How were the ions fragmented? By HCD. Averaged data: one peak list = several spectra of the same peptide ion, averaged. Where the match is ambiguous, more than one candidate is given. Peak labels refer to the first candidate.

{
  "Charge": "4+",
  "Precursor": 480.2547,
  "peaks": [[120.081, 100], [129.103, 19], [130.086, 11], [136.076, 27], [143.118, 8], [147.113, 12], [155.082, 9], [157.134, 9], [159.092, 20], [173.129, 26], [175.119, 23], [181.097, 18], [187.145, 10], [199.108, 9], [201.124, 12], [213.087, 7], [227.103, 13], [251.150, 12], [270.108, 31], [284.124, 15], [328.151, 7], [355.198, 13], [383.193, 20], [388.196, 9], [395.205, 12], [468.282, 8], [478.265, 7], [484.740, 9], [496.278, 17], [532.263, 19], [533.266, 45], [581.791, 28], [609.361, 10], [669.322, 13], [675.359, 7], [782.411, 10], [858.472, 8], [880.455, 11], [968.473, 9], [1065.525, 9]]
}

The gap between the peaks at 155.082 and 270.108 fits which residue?
Here the gap is 115.026, a match for aspartate (D) with its residue mass of 115.027.

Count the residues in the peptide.
Residues: 17.

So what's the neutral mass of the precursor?
Computed: 1916.990 Da. Method: (m/z − 1.00728) × 4.

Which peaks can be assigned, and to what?
175.119  y1 +R
395.205  y3 +YG
532.263  y4 +H
669.322  y5 +H
782.411  y6 +I
968.473  y8 +GE
484.740  y8 2+
1065.525  y9 +P
533.266  y9 2+
581.791  y10 2+ +P
388.196  y10 3+
155.082  b2 +PG
270.108  b3 +D
383.193  b4 +I
496.278  b5 +L
609.361  b6 +L
478.265  b5-H2O
355.198  a4
468.282  a5
251.150  int. IH
284.124  int. PGE
120.081  Imm-F
136.076  Imm-Y

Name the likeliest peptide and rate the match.
PGDILLFPPGEIHHYGR
Probability correct: 99%

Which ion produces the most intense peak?
Assignment for m/z 120.081: Imm-F, i.e. the immonium ion of phenylalanine.